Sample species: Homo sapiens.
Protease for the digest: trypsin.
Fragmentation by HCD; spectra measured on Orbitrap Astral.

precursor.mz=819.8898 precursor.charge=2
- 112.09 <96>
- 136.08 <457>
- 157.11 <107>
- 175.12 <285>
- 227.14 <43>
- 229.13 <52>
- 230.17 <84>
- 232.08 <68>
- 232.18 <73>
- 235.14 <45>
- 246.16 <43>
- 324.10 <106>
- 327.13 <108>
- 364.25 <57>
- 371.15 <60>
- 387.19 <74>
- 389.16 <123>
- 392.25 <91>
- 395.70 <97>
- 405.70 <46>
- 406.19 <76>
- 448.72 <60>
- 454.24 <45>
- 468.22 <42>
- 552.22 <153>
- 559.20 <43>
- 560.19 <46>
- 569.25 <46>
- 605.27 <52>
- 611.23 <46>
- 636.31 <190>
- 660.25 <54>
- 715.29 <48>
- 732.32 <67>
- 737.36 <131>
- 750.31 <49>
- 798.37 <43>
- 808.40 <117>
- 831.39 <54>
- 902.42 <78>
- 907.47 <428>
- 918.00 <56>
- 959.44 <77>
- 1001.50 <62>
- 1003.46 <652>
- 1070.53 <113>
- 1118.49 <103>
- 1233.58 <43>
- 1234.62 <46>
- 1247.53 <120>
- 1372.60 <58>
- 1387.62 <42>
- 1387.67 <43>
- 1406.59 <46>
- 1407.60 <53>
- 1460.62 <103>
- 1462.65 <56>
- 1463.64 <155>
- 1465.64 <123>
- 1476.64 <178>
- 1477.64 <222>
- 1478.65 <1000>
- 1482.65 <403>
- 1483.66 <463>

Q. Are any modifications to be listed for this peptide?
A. Yes (a TMTpro tag on the N-terminus and carbamidomethylation on C9).

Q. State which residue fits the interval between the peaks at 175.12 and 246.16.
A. The two peaks differ by 71.04; this matches alanine (A), residue mass 71.04.

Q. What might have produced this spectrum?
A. (tmtpro)-SEDTAVYYC(cam)AR - 0.99

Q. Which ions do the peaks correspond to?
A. y(1) +R = 175.12, y(2) +A = 246.16, y(3) +C(cam) = 406.19, y(4) +Y = 569.25, y(6) +VY = 831.39, y(7) +A = 902.42, y(8) +T = 1003.46, y(9) +D = 1118.49, y(10) +E = 1247.53, b(1) +(tmtpro)-S = 392.25, b(3) +ED = 636.31, b(4) +T = 737.36, b(5) +A = 808.40, b(6) +V = 907.47, b(7) +Y = 1070.53, b(8) +Y = 1233.58, y(1)-H2O = 157.11, y(2)-NH3 = 229.13, y(3)-NH3 = 389.16, y(4)-NH3 = 552.22, y(5)-NH3 = 715.29, a(1) = 364.25, C(cam)A internal = 232.08, YC(cam) internal = 324.10, YY internal = 327.13, DTAV internal = 387.19, R-NH3 immonium = 112.09, Y immonium = 136.08